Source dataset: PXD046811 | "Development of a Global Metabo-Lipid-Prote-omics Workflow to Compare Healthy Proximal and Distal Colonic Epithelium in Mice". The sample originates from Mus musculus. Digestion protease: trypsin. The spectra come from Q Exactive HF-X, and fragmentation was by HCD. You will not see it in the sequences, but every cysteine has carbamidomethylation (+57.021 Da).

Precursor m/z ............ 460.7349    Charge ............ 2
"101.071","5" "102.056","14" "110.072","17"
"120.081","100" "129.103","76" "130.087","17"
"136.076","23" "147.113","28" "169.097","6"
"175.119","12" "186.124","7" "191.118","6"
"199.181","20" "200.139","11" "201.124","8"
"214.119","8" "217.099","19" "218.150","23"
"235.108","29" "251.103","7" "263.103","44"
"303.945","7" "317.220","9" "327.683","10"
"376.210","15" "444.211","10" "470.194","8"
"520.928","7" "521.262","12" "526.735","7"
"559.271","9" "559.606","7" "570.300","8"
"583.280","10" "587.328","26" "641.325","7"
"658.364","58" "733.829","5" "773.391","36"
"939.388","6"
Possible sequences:
#1 FDAQGNLR (secure)
Molecular formula: C39H61N13O13; Theoretical neutral mass: 919.4512 Da; Mass error: +4.4 ppm; Explained intensity: 43%; Bonds covered: 4 of 7; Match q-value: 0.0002; Taxon: Mus musculus; Observed mass: 919.455 Da; Residues whose order the peaks leave open: Q4-L7
Fragment ions: 175.12 [y1], 587.33 [y5], 658.36 [y6], 773.39 [y7], 263.10 [b2], 570.30 [y5-NH3], 235.11 [a2], 101.07 [immonium Q], 120.08 [immonium F]